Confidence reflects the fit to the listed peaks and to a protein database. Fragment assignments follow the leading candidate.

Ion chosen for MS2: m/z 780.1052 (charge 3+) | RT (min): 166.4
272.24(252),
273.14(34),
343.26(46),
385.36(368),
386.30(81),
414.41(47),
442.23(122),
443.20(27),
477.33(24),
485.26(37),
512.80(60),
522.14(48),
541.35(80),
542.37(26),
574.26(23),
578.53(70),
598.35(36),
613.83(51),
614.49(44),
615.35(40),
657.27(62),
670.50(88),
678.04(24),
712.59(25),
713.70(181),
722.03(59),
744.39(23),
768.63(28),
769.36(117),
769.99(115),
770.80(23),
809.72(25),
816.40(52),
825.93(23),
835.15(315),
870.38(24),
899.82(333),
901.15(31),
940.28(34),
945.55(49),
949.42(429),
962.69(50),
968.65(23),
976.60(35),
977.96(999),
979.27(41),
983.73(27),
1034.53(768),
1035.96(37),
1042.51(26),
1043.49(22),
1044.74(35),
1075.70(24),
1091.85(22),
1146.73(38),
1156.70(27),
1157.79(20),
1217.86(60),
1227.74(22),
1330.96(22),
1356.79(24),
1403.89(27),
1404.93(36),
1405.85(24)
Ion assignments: y2 272.24, b1 343.26, y3 385.36, y3 isotope 386.30, b2 414.41, y4 442.23, y4 isotope 443.20, y5 541.35, y5 isotope 542.37, y6 670.50, b12 2+ 722.03, b13-H2O 2+ 769.36, b14 2+ 835.15, b15 2+ 899.82, b16 2+ 949.42, b17-H2O 2+ 968.65, b17 2+ 977.96, y9 983.73, b18 2+ 1034.53
Possible sequences:
  (tmt)-LAC(cam)PQATALAESLLEVGIPR	0.99
PTMs: a TMT 6/10/11-plex tag on the N-terminus and carbamidomethylation on C3 | Calculated mass: 2337.2929 Da | Intensity explained: 70% | Protein: Uroporphyrinogen-III synthase (PAPYR_9545, A0ABQ8UAR6) | Location: 166-185 | Observed mass: 2337.294 Da | Order not fixed by the main ion series: C3-E11, P19-R20

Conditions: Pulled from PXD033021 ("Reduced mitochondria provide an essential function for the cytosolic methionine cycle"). The sample was sourced from Paratrimastix pyriformis. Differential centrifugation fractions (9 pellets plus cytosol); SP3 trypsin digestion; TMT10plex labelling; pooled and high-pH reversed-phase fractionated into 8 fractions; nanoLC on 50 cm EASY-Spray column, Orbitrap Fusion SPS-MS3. Sample details: material: cells; tmt channels: differential centrifugation subcellular fractions (LOPIT). Peptides were generated by digestion with trypsin. Instrument and fragmentation method: Orbitrap Fusion, CID. Fragments were measured at unit resolution, so match them within 0.5 m/z.